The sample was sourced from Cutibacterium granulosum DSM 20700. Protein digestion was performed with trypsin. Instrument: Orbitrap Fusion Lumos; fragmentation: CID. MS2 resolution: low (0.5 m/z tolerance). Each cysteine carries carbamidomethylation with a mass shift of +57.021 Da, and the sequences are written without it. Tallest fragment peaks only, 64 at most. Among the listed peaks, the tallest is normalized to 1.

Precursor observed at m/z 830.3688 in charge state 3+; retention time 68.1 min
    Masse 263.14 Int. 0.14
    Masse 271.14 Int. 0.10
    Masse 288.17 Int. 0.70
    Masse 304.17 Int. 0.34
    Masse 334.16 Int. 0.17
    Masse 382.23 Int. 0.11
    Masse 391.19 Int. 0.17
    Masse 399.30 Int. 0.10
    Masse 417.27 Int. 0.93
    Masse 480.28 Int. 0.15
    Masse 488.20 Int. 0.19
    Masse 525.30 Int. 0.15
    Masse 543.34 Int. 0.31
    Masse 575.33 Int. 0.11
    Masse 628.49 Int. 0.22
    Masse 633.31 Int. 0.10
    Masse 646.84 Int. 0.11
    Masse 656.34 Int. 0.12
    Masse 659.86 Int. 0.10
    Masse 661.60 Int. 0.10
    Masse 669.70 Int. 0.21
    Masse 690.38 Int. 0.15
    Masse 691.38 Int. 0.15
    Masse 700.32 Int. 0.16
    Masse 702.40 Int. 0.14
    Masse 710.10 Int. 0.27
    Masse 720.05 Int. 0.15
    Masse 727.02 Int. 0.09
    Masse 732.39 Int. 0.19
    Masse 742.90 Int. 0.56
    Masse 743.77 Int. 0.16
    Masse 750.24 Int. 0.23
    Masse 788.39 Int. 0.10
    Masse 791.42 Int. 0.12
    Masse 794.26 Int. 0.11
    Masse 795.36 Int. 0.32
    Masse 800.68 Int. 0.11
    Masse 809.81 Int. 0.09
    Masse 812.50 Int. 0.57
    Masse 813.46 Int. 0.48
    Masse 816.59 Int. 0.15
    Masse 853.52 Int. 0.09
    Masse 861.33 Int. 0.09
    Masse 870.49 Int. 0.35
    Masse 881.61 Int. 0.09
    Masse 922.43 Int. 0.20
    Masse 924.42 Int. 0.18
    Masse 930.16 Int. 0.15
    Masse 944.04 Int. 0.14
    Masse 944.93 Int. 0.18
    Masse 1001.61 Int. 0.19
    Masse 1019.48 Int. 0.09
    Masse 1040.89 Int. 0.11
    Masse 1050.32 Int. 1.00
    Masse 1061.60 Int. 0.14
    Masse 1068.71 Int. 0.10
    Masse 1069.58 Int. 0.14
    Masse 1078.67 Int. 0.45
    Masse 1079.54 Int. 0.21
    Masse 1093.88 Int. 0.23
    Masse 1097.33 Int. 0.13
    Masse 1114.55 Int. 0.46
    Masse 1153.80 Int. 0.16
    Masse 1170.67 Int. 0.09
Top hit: FDAGPDFSAEDYLHAYGLTDER
Confidence in the match: almost certain, 99%
Modifications: none
Molecular formula: C111H153N27O39
Monoisotopic mass: 2488.0819 Da
Explained intensity: 35%
Bonds covered: 14 of 21
Protein match: Aspartate carbamoyltransferase (pyrB, A0A9X5R3D8)
Location: 234-255
Protein's organism: Cutibacterium granulosum
Observed mass: 2488.085 Da
Residues the ladder does not order: F1-D2, S8-A9, D11-L13, L18-D20, E21-R22
Fragment assignments: y18^2 1050.32; y20^3 742.90; y19^2 1078.67; y15^2 870.49; y2 304.17; b7 750.24; b5 488.20; y17^2 1001.61; y8 924.42; b3 334.16; b4 391.19; y6 690.38; y16^2 944.04; y9 1061.60; b2 263.14; y13^2 791.42; y5 633.31; y7 853.52; b15-H2O^2 809.81; y12^2 727.02